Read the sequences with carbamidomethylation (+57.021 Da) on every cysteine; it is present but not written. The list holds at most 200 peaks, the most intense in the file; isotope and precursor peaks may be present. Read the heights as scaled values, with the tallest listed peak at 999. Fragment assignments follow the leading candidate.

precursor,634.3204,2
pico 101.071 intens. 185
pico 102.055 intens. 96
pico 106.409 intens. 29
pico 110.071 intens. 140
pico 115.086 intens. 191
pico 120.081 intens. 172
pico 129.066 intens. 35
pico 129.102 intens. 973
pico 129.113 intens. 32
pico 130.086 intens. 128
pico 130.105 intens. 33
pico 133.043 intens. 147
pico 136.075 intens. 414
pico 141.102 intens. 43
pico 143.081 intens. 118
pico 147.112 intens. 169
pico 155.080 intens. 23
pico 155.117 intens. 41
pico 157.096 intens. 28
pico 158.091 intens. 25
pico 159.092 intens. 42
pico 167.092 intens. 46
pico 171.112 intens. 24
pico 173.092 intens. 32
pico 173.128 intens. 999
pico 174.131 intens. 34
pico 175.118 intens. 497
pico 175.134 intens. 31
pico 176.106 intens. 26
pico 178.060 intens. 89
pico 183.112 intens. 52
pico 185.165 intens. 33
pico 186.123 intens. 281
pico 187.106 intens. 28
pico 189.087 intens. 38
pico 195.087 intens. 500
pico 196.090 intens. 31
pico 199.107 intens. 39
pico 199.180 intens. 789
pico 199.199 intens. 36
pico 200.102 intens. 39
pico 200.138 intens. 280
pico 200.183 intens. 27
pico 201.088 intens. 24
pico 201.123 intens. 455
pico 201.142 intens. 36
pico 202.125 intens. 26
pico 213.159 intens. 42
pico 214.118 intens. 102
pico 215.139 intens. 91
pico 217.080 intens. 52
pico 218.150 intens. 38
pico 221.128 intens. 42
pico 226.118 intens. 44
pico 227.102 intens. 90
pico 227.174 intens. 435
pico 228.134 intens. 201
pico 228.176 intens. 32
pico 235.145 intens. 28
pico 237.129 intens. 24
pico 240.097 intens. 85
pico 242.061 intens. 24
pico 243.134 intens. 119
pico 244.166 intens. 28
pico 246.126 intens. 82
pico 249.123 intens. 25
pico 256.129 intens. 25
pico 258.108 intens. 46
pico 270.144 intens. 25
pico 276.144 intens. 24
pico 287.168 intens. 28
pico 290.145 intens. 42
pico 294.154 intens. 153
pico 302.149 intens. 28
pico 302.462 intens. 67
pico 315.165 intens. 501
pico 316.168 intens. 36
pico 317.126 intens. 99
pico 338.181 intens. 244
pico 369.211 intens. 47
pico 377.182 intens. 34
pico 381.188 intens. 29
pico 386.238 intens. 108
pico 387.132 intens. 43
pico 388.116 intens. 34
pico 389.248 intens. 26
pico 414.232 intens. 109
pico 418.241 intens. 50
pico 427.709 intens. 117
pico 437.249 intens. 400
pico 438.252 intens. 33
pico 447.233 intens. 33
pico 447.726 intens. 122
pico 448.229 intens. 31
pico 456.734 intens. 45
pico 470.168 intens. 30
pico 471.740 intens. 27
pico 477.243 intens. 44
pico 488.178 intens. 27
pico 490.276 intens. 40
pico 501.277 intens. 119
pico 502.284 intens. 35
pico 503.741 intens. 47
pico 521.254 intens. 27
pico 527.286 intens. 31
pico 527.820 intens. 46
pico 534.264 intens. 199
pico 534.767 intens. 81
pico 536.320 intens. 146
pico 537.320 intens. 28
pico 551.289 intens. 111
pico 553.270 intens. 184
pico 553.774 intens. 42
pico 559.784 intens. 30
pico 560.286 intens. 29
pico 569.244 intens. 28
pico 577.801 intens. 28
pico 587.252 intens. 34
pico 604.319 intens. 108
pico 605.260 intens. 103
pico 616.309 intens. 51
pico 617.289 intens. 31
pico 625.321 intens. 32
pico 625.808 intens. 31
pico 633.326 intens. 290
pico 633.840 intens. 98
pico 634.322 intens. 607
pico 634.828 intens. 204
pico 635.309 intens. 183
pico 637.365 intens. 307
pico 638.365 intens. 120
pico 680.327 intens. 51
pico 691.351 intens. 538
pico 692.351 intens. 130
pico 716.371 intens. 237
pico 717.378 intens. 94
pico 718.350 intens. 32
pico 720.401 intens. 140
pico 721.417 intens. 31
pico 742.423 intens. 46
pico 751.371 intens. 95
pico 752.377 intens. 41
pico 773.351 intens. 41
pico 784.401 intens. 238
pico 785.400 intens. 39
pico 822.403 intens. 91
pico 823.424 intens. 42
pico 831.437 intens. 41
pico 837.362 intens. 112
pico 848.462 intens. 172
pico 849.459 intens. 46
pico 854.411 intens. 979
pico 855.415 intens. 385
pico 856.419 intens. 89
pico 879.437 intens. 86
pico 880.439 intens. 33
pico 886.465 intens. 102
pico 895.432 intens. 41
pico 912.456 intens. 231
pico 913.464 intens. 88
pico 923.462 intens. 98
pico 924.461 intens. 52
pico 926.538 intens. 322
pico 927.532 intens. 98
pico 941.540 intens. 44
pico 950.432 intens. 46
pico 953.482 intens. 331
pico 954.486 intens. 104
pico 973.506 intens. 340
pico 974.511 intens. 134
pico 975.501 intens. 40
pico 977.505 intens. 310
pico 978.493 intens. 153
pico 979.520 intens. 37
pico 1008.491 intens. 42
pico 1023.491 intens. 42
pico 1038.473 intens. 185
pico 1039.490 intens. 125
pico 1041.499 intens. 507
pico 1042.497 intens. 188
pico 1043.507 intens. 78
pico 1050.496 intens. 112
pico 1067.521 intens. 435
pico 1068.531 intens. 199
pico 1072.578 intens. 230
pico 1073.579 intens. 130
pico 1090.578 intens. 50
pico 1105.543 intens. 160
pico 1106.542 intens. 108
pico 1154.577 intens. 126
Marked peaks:
- 175.118: y_1
- 290.145: y_2
- 418.241: y_3
- 604.319: y_4
- 691.351: y_5
- 854.411: y_6
- 427.709: y_6^2+
- 953.482: y_7
- 477.243: y_7^2+
- 1067.521: y_8
- 534.264: y_8^2+
- 201.123: b_2
- 315.165: b_3
- 414.232: b_4
- 978.493: b_8
- 158.091: y_1-NH3
- 1050.496: y_8-NH3
- 183.112: b_2-H2O
- 173.128: a_2
- 287.168: a_3
- 386.238: a_4
- 625.321: p-H2O^2+
- 625.808: p-NH3^2+
- 634.322: p^2+
- 377.182: int. NVY
- 129.113: imm(R)
- 136.075: imm(Y)
- 159.092: imm(W)
- 174.131: a_2 M+1
- 202.125: b_2 M+1
- 316.168: b_3 M+1
- 534.767: y_8^2+ M+1
- 634.828: p^2+ M+1
- 692.351: y_5 M+1
- 855.415: y_6 M+1
- 856.419: y_6 M+2
- 954.486: y_7 M+1
- 1068.531: y_8 M+1
Top hit: SLNVYSWKDR
Confidence: 0.90
Competing matches: nothing close
Modifications: none; Chemical formula: C57H86N16O17; Calculated monoisotopic mass: 1266.6357 Da; Precursor error: -7.4 ppm; Explained intensity: 34%; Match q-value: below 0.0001; Order not fixed by the main ion series: S1-L2
Probable co-eluting peptide: ILEQM(ox)TVVYR [z=2] - b_2 227.174, y_2 338.181, y_3 437.249, y_4 536.320, y_5 637.365, y_6 784.401, y_7 912.456, y_8 1041.499, y_9 1154.577

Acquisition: The sample is from Nasonia vitripennis. Digestion protease: trypsin. Source instrument: Q Exactive HF.